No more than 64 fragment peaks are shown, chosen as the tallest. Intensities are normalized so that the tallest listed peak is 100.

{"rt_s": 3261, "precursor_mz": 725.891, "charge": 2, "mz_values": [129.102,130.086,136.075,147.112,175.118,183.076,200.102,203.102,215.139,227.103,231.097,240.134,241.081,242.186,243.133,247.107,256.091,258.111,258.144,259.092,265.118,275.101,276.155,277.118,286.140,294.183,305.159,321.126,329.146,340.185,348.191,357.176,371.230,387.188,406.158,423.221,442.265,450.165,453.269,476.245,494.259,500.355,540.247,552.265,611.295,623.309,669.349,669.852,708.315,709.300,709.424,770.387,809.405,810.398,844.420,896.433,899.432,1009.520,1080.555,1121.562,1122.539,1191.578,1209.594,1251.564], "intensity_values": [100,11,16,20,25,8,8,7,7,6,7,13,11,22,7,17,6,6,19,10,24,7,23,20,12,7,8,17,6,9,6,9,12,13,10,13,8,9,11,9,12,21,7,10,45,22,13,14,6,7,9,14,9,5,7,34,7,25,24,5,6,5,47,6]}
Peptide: LKEALSSVEAFEK
Certainty: 0.99
Chemical formula: C65H107N15O22
Backbone bonds with an ion: 11 of 12
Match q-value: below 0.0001
From protein: Trafficking protein particle complex subunit 10 (TRAPPC10, P48553)
Protein positions: 444-456
Protein's organism: Homo sapiens
Precursor neutral mass: 1449.767 Da
Peak annotations:
y1-H2O	129.102
y11	1209.594
y8	896.433
y9	1009.520
y10	1080.555
y2	276.155
y5	623.309
b2	242.186
y1	147.112
y2-H2O	258.144
y12²⁺+i	669.852
SVEA internal	387.188
y12²⁺	669.349
y3	423.221
b3	371.230
y4	494.259
y1-NH3	130.086
y7	809.405
y4-H2O	476.245
b4	442.265
y11-H2O	1191.578

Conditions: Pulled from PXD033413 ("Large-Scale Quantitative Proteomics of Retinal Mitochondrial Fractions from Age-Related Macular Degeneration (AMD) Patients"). Species sampled: Homo sapiens. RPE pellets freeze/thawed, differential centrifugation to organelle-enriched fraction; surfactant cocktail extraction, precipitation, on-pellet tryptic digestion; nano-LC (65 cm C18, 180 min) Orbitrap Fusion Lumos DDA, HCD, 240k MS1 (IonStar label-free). Recorded for this sample: material: retinal pigment epithelium, organelle-enriched fraction; clinical group: early AMD (Minnesota Grading System stage 2). Proteins were cut into peptides with trypsin. The mass spectrometer was Orbitrap Fusion Lumos.